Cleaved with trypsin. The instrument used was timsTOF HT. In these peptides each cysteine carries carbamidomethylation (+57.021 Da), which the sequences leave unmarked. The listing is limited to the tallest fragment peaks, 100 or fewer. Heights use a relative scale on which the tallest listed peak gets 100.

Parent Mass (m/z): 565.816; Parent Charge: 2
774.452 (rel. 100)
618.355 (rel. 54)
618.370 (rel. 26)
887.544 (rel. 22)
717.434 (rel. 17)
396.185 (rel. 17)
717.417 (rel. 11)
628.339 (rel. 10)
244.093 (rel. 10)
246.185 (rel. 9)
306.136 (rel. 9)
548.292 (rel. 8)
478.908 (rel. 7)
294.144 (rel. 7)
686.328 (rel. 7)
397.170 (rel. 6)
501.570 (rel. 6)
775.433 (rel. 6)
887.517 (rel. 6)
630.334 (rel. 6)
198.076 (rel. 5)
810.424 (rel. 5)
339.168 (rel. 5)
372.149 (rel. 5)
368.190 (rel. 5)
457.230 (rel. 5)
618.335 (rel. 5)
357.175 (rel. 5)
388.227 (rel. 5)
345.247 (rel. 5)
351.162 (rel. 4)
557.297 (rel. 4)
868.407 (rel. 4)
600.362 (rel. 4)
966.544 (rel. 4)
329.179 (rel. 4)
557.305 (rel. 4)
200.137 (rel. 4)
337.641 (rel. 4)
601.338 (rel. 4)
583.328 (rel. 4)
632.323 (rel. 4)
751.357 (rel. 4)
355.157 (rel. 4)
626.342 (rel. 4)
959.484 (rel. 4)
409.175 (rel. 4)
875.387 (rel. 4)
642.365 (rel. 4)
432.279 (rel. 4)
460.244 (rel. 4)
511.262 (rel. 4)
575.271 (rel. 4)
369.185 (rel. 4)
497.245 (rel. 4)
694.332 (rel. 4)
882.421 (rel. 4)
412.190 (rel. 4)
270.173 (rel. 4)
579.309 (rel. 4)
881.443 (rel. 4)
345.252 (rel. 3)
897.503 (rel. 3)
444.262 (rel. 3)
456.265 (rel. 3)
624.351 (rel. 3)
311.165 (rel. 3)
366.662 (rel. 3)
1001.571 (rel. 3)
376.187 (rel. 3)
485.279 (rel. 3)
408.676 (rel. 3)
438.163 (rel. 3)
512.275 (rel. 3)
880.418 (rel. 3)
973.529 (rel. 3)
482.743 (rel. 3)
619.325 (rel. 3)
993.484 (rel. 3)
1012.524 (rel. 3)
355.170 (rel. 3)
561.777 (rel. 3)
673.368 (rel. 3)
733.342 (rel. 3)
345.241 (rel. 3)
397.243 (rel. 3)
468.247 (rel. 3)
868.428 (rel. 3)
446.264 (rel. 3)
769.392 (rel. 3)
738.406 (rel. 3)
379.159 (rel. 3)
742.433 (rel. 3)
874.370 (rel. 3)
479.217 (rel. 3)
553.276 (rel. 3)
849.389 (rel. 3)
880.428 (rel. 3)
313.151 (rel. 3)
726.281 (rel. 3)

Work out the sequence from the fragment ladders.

The precursor sits at m/z 565.816 with charge 2+, so the neutral mass is 1129.617 Da.

y ladder from the C-terminus, baseline water + proton = 19.018:
y2 246.185: +227.167 = a gap that could be K + V
y3 345.252: +99.067 = V
y4 432.279: +87.027 = S
y5 618.355: +186.076 = W
y6 717.434: +99.079 = V
y7 774.452: +57.018 = G
y8 887.544: +113.092 = L/I
y9 1001.571: +114.027 = N
Step from the final y ion to the whole peptide (MH+): 129.05 = E

Here is the b series, read from the N-terminus and starting from a proton (1.007):
b2 244.093: +243.086 = a gap that could be D + Q, or E + N, or G + W
b3 357.175: +113.082 = L/I

From these steps alone: ENLGVWSV(227.167 Da). L is written for L/I.

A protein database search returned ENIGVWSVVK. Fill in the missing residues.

- VK: calculated 227.163, observed 227.167
Its calculated mass is 1129.613 Da, and the precursor gives 1129.617.

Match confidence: secure, 99%
Peaks accounted for: 244.093 b2; 246.185 y2; 329.179 a3; 339.168 b3-H2O; 345.252 y3; 357.175 b3; 396.185 b4-H2O; 397.170 b4-NH3; 432.279 y4; 456.265 int IGVW; 557.297 precursor-NH3 2+; 600.362 y5-H2O; 601.338 y5-NH3; 618.355 y5; 717.434 y6; 774.452 y7; 868.428 b8-NH3; 887.544 y8; 1001.571 y9